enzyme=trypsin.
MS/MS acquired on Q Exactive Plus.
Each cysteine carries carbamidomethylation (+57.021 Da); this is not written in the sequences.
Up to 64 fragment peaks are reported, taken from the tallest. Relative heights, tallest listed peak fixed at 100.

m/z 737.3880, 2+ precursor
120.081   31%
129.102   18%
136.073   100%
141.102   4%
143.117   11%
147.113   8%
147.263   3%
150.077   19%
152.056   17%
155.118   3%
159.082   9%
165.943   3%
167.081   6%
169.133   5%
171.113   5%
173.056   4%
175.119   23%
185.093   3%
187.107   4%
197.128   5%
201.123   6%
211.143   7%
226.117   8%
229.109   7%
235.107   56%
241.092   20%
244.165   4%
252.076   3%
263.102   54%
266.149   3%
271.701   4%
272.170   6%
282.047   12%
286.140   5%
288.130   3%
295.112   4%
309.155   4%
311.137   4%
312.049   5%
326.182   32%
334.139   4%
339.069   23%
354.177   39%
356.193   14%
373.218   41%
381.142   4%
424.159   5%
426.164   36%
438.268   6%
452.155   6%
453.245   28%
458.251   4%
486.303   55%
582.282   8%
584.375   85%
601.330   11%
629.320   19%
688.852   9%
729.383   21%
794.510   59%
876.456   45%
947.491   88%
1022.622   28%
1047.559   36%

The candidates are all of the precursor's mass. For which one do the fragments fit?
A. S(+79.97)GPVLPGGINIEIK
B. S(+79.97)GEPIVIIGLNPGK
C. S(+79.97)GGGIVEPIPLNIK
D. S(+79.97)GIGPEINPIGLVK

Which one? C, S(+79.97)GGGIVEPIPLNIK. The counts of b and y ions that match are 1 for A, 1 for B, 7 for C and 1 for D.

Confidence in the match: 0.99
Peak labels:
m/z 129.102: y1-H2O
m/z 147.113: y1
m/z 241.092: b4-H3PO4
m/z 282.047: b3
m/z 339.069: b4
m/z 354.177: b5-H3PO4
m/z 424.159: a5
m/z 438.268: internal-IPLN
m/z 452.155: b5
m/z 453.245: b6-H3PO4
m/z 582.282: b7-H3PO4
m/z 584.375: y5
m/z 794.510: y7
m/z 1022.622: y9